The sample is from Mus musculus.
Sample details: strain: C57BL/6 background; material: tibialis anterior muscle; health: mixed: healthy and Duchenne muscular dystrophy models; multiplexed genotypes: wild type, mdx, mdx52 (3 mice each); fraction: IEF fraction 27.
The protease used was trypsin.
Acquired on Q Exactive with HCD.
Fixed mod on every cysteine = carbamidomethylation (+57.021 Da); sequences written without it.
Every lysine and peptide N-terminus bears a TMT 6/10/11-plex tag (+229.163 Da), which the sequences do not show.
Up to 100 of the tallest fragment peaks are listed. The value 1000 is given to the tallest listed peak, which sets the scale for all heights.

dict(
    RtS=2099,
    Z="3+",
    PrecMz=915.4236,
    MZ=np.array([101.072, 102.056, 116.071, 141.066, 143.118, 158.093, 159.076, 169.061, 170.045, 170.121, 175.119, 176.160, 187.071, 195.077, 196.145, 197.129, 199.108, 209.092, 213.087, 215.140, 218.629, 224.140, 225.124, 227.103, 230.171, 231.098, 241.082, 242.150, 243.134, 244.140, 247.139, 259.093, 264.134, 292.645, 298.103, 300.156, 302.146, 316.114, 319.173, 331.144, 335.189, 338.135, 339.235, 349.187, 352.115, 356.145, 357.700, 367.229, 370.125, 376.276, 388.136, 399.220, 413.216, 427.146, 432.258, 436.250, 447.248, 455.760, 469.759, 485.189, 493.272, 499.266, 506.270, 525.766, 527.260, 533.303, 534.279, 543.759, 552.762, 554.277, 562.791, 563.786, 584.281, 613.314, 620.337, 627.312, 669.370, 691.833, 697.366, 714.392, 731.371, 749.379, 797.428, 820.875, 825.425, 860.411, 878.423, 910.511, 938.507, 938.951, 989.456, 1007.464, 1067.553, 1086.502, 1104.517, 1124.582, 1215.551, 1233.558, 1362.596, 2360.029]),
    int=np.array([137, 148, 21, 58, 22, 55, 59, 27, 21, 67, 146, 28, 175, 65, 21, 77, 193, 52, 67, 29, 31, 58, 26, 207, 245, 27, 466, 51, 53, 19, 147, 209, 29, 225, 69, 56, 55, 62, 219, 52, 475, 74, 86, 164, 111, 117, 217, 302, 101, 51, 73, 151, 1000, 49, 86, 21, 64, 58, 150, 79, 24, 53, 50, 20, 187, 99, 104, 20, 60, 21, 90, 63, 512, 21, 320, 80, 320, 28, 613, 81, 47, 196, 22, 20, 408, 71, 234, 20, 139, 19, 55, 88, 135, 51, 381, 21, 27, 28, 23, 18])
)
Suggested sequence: HCGIQLEGEEEEPEEESTLGSR (99%)
Modified residues: only the fixed ones
Error: +1.6 ppm
Protein: Ryanodine receptor 1 (Ryr1, E9PZQ0)
Position in protein: 2042-2063
Termini: one end was not made by the enzyme
Annotation:
- b5++, 413.22
- b4, 697.37
- b3, 584.28
- int(EE-H2O), 241.08
- b5, 825.43
- y10, 1104.52
- a4, 669.37
- y6, 620.34
- b1, 367.23
- whole tag, 230.17
- y8, 878.42
- b3++, 292.65
- y3, 319.17
- int(EE), 259.09
- int(EP), 227.10
- y7, 749.38
- int(EP-CO), 199.11
- b2, 527.26
- int(EG), 187.07
- b4++, 349.19
- b6++, 469.76
- imm E, 102.06
- y1, 175.12
- b6, 938.51
- imm Q, 101.07
- b7, 1067.55
- int(EEP), 356.15
- b7++, 534.28
- int(EEE-H2O), 370.13
- y5, 533.30
- b8++, 562.79
- y9, 1007.46
- a1, 339.24
- y4, 432.26
- b9++, 627.31
- int(EEEP), 485.19
- int(TL-H2O), 197.13
- int(EEP-H2O), 338.14
- int(EEE), 388.14
- y8-H2O, 860.41
- int(EGE-H2O), 298.10
- int(EGE), 316.11
- y10++, 552.76
- int(EG-CO), 159.08
- int(LEG), 300.16
- y1-NH3, 158.09
- y3-NH3, 302.15
- y9-H2O, 989.46
- int(LE), 243.13
- a2, 499.27
- int(EP-H2O), 209.09
- int(CGI), 331.14
- int(IQ), 242.15
- y10-H2O, 1086.50
- y7-H2O, 731.37
- b2++, 264.13
- int(TL), 215.14
- b10++, 691.83
- y11, 1233.56
- y11-H2O, 1215.55
- int(EG-H2O), 169.06
- int(EE-CO), 231.10
- int(LE-H2O), 225.12
- y12, 1362.60
- a5, 797.43
- b8-NH3++, 554.28
- b8, 1124.58
- b7-NH3++, 525.77
- y10-H2O++, 543.76
- a6, 910.51
- b12++, 820.88
- y2-H2O, 244.14
- y21-H2O, 2360.03